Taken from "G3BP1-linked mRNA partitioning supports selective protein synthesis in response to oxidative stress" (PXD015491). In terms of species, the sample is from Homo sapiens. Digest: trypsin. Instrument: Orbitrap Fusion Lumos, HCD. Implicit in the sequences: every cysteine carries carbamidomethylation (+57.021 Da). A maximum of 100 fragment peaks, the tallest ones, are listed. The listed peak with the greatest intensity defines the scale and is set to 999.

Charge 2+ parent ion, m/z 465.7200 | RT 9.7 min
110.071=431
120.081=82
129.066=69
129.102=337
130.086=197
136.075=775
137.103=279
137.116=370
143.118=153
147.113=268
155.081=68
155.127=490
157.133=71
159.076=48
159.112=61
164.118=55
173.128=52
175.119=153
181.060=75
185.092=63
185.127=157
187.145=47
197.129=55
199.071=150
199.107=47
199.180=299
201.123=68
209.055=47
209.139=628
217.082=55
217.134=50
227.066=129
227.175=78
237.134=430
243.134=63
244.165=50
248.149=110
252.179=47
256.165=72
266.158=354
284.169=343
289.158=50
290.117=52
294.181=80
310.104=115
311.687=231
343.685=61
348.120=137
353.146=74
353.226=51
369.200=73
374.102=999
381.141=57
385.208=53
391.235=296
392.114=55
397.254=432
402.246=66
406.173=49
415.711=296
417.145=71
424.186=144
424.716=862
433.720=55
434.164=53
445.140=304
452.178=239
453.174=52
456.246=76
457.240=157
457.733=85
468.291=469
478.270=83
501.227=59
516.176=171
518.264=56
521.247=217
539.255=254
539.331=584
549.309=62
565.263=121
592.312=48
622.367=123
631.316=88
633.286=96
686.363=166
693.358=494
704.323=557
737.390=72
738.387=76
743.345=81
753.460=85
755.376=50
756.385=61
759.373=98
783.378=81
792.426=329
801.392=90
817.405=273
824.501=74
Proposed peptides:
  EDM[+15.9949]AALEK[+8.0142] (prob. 99%)
Mods: oxidation on M3 and a heavy SILAC label on K8
Elemental formula: C31[13C]6H63N7[15N]2O16S
Calculated monoisotopic mass: 929.4255 Da
Precursor mass error: -0.1 ppm
Bond coverage: 7 of 7
Annotation: y1 +K[+8.0142] = 155.13 | y2 +E = 284.17 | y3 +L = 397.25 | y4 +A = 468.29 | y5 +A = 539.33 | y6 +M[+15.9949] = 686.36 | y6 2+ = 343.69 | y7 +D = 801.39 | b3 +EDM[+15.9949] = 392.11 | y1-H2O = 137.12 | y2-H2O = 266.16 | y6-CH4SO = 622.37 | y6-CH4SO 2+ = 311.69 | y7-CH4SO = 737.39 | y7-H2O = 783.38 | b2-H2O = 227.07 | b3-H2O = 374.10 | b4-H2O = 445.14 | b5-H2O = 516.18 | a2 = 217.08 | precursor-CH4SO 2+ = 433.72 | int(AAL) = 256.17 | int(M[+15.9949]AA) = 290.12 | int(AALE) = 385.21